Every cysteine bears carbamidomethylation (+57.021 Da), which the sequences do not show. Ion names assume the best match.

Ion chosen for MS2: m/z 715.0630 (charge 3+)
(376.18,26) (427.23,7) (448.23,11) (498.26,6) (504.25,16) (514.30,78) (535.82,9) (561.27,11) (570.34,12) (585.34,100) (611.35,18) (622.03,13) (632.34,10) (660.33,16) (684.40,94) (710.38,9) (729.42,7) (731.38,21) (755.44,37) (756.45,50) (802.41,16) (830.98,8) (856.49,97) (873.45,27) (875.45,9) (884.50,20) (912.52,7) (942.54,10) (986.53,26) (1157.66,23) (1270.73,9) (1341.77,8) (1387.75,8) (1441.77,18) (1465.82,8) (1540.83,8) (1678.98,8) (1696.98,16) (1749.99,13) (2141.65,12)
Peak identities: y4 514.30, y5 +A 585.34, y6 +V 684.40, y7 +A 755.44, y8 +T 856.49, y9^2 +K[+86.0368] 535.82, y10 +S 1157.66, y11 +I 1270.73, y12 +A 1341.77, y17 1696.98, y18^2 +A 884.50, b3 +DFL 376.18, b5 +AG 504.25, b6 +G 561.27, b7 +V 660.33, b8 +A 731.38, b9 +A 802.41, b10 +A 873.45, b11 +I 986.53, y10-H2O^2 570.34, y14-H2O 1465.82, y17-H2O 1678.98, y18-H2O 1749.99, b15-H2O 1441.77, b16-H2O 1540.83, a7 632.34
What it could be: {"DFLAGGVAAAISK[+86.0368]TAVAPIER": "high"}
Monoisotopic mass: 2142.1685 Da | Precursor mass error: -0.6 ppm | Bonds covered: 15 of 20 | Source protein: ADP/ATP translocase 2 (Slc25a5, P51881) | Location: 11-31 | Neutral mass: 2142.167 Da | Residues whose order the peaks leave open: D1-L3, P18-R21

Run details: Species sampled: Mus musculus. Sample conditions: material: kidney. Digestion: trypsin. Spectrometer: timsTOF Pro. The software merged each recognised isotope cluster into one peak at charge 1.